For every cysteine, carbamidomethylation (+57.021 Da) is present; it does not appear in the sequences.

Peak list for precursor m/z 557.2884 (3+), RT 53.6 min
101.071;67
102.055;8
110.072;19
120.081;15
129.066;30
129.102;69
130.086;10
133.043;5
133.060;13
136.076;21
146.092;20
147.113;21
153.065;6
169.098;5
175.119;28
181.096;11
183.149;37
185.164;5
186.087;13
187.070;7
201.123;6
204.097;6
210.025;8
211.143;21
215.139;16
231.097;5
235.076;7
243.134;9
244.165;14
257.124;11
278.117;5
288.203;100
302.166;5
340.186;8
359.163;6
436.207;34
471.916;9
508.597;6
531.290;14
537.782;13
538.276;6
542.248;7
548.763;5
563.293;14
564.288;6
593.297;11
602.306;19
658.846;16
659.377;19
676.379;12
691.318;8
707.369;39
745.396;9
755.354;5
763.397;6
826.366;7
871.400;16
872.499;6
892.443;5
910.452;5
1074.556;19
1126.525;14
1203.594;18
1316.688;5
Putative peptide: AGQPLESDNVKQDIR
Estimated probability: 99%
Formula: C69H116N22O26
Monoisotopic mass: 1668.8431 Da
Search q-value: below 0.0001
Source protein: TBC1 domain family member 24 (Tbc1d24, Q3UUG6)
Taxon: Mus musculus
Precursor neutral mass: 1668.843 Da
Residues whose order the peaks leave open: A1-G2, S7-D8, N9-V10, Q12-D13
Peak labels:
- 175.119: y1
- 288.203: y2
- 531.290: y4
- 659.377: y5
- 872.499: y7
- 1074.556: y9
- 537.782: y9++
- 1203.594: y10
- 602.306: y10++
- 1316.688: y11
- 658.846: y11++
- 707.369: y12++
- 471.916: y12+++
- 129.066: b2
- 257.124: b3
- 593.297: y10-H2O++
- 101.071: a2
- 183.149: int. PL-CO
- 186.087: int. GQ
- 211.143: int. PL
- 215.139: int. LE-CO
- 243.134: int. LE
- 340.186: int. PLE
- 542.248: int. PLESD
- 102.055: immonium E

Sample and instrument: The origin of the sample is Mus musculus. The sample: genotype: wild type; material: forebrain; extract: integral membrane fraction (carbonate-extracted); time: adult. Digestion: trypsin.